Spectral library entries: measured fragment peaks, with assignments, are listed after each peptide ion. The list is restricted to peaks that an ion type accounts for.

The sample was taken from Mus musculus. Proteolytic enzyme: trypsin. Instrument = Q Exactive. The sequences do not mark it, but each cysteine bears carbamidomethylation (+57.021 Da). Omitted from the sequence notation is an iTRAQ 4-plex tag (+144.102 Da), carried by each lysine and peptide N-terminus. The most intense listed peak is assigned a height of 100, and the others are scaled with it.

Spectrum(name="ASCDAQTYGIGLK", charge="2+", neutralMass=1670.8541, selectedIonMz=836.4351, m_z=np.array([1098.46, 1094.64, 895.54, 878.38, 860.37, 794.49, 777.33, 749.34, 649.27, 631.42, 578.24, 574.40, 463.21, 461.32, 435.21, 404.30, 347.10, 303.18, 291.21, 216.15, 188.15, 145.11, 136.08]), h=np.array([12, 5, 13, 6, 17, 22, 25, 8, 32, 33, 92, 16, 16, 73, 12, 26, 6, 10, 100, 25, 21, 34, 14]), assignment=["b9", "y9", "y7", "b7", "b7-H2O", "y6", "b6", "a6", "b5", "y5", "b4", "y4", "b3", "y3", "a3", "y2", "internal CDA", "b2", "y1", "b1", "a1", "tag ion", "imm Y"])
Estimated probability: 0.99

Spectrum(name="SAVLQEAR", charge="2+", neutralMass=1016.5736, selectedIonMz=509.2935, m_z=np.array([786.45, 715.41, 643.39, 515.33, 503.26, 486.23, 402.25, 374.25, 329.14, 311.13, 303.18, 258.11, 246.16, 242.15, 232.14, 229.13, 204.15, 175.12, 158.09, 145.11]), h=np.array([47, 23, 16, 30, 12, 9, 69, 30, 10, 9, 35, 11, 94, 15, 24, 17, 17, 100, 31, 26]), assignment=["y7", "y6", "b5", "b4", "y4", "y4-NH3", "b3", "a3", "internal QEA", "internal QEA-H2O", "b2", "internal QE", "y2", "internal LQ", "b1", "y2-NH3", "a1", "y1", "y1-NH3", "tag ion"])
Estimated probability: 0.99

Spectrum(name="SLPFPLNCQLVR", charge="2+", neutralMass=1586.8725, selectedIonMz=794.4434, m_z=np.array([1356.75, 1243.66, 1226.64, 1146.61, 999.54, 982.51, 902.49, 789.40, 726.36, 675.36, 613.28, 589.35, 561.35, 516.22, 515.33, 500.27, 485.22, 403.14, 387.27, 345.23, 325.19, 317.23, 289.10, 275.08, 274.19, 245.13, 232.14, 217.13, 211.14, 204.15, 183.15, 175.12, 145.11, 120.08]), h=np.array([11, 99, 9, 18, 87, 10, 13, 19, 11, 10, 11, 14, 10, 7, 8, 8, 8, 9, 6, 35, 17, 20, 7, 6, 10, 15, 100, 25, 11, 31, 15, 36, 29, 14]), assignment=["y11", "y10", "y10-NH3", "y9", "y8", "y8-NH3", "y7", "y6", "internal PLNCQL", "y5", "internal PLNCQ", "b4", "a4", "internal LNCQ", "y4", "y8 2+", "internal PLNC", "internal NCQ", "y3", "b2", "internal PLN", "a2", "internal CQ", "internal NC", "y2", "internal PF", "b1", "internal PF-CO", "internal LP", "a1", "internal LP-CO", "y1", "tag ion", "imm F"])
Estimated probability: 0.99

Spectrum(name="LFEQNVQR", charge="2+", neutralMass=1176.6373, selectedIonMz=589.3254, m_z=np.array([920.46, 903.43, 875.47, 776.41, 773.39, 755.38, 662.36, 644.35, 627.32, 580.81, 580.33, 534.30, 516.29, 506.31, 499.26, 405.26, 402.25, 342.18, 303.18, 286.15, 258.19, 230.20, 175.12, 158.09, 145.11, 120.08]), h=np.array([100, 5, 6, 22, 32, 4, 12, 32, 7, 7, 4, 16, 10, 4, 6, 6, 10, 4, 7, 11, 19, 13, 40, 7, 44, 5]), assignment=["y7", "y7-NH3", "b6", "b5", "y6", "y6-H2O", "b4", "y5", "y5-NH3", "precursor-NH3 2+", "precursor-H2O 2+", "b3", "y4", "a3", "y4-NH3", "b2", "y3", "internal QNV", "y2", "y2-NH3", "b1", "a1", "y1", "y1-NH3", "tag ion", "imm F"])
Estimated probability: 0.99